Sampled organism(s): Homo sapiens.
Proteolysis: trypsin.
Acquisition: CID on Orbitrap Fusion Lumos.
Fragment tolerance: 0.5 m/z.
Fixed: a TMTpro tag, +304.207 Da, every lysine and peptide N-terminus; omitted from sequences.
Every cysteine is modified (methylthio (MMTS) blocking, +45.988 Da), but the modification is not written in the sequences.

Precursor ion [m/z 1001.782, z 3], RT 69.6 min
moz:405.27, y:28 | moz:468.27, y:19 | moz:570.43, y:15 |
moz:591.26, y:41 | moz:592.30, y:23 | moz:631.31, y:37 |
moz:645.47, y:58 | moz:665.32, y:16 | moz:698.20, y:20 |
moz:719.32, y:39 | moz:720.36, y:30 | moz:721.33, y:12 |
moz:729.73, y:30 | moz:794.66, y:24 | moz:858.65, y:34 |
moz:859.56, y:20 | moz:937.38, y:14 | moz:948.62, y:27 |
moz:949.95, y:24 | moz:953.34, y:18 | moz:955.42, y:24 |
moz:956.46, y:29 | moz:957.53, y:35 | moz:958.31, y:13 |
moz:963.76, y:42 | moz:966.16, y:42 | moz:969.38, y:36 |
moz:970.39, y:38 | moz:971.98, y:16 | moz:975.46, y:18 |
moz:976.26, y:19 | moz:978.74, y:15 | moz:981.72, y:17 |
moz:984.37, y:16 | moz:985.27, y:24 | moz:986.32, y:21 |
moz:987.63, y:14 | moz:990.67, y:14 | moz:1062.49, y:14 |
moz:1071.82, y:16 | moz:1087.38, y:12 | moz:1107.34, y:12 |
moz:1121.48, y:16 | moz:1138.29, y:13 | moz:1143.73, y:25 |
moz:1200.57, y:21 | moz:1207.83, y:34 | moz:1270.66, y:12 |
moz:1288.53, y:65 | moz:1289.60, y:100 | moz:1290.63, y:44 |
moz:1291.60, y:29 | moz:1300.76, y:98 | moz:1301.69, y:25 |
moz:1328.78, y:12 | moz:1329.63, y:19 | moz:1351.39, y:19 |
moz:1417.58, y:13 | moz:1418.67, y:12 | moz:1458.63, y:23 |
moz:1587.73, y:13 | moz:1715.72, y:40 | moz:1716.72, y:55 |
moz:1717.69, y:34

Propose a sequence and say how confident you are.
YYPEVNEEEEEPEDEVQWTER
Estimated probability: 99%

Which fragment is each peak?
y3: 405.27
b1: 468.27
y4: 591.26
b2: 631.31
y5: 719.32
b11(2+): 858.65
b5: 956.46
y8: 1062.49
y18(2+): 1138.29
y10: 1288.53
y11: 1417.58
y11+i: 1418.67
b11: 1715.72

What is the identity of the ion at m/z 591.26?
Ion: y4. m/z: 591.26. Corresponds to the last 4 residues (WTER), charge 1+.

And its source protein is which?
Kinesin-like protein KIF1A (KIF1A, Q12756), residues 682 to 702.

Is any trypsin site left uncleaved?
No.

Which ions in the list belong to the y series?
y3, y4, y5, y8, y10, y11 and y18.